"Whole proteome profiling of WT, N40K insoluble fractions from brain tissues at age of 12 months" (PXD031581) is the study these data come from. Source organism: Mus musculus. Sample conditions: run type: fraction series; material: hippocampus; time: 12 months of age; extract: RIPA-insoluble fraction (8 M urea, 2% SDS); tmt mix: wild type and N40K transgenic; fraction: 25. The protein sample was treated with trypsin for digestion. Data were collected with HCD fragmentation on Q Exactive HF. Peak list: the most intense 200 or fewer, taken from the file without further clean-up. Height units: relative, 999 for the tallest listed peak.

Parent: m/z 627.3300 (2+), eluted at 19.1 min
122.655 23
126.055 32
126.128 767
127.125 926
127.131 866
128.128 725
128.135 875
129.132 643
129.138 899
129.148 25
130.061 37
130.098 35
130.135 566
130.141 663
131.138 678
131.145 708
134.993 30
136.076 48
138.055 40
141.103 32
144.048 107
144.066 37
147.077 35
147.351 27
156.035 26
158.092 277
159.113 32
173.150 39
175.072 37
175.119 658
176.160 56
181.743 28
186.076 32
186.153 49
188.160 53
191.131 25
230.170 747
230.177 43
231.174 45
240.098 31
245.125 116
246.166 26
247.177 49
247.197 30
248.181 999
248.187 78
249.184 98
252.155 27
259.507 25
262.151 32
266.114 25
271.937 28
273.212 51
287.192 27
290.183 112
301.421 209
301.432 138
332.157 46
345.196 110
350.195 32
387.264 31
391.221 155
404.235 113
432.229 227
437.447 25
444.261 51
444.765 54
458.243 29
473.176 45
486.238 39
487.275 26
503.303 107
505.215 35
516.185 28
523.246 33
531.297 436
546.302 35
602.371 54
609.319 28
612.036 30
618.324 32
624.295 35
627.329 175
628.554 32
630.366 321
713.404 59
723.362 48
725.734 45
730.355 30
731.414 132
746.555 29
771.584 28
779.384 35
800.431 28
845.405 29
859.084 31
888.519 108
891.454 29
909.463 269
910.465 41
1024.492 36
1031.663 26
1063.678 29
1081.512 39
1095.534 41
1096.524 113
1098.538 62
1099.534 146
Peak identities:
reporter ion: 127.125
reporter ion: 129.138
reporter ion: 128.135
reporter ion: 127.131
reporter ion: 126.128
cleaved tag: 230.170
reporter ion: 128.128
reporter ion: 131.145
reporter ion: 131.138
reporter ion: 130.141
y1+: 175.119
reporter ion: 129.132
reporter ion: 130.135
b3+: 531.297
b4+: 630.366
y1-NH3+: 158.092
y9+: 909.463
b2+: 432.229
precursor++: 627.329
b5+: 731.414
y2-NH3+: 245.125
a2+: 404.235
b1+: 345.196
a3+: 503.303
b5-H2O+: 713.404
a4+: 602.371
y7+: 723.362
y3-NH3+: 332.157
cleaved tag iso1: 231.174
y9+ iso1: 910.465
y6+: 624.295
y5+: 523.246
y2+: 262.151
precursor-H2O++: 618.324
y9-H2O+: 891.454
b6-H2O+: 800.431
Ranked matches:
- [+229.1629]-DSVVTSSSSR	99%
Modified residues: a TMT 6/10/11-plex tag on the N-terminus | Molecular formula: C47[13C]4H89N14[15N]O21 | Matched intensity: 74% | Cleavages seen: 7 of 9 | Precursor neutral mass: 1252.645 Da | Residues whose order the peaks leave open: none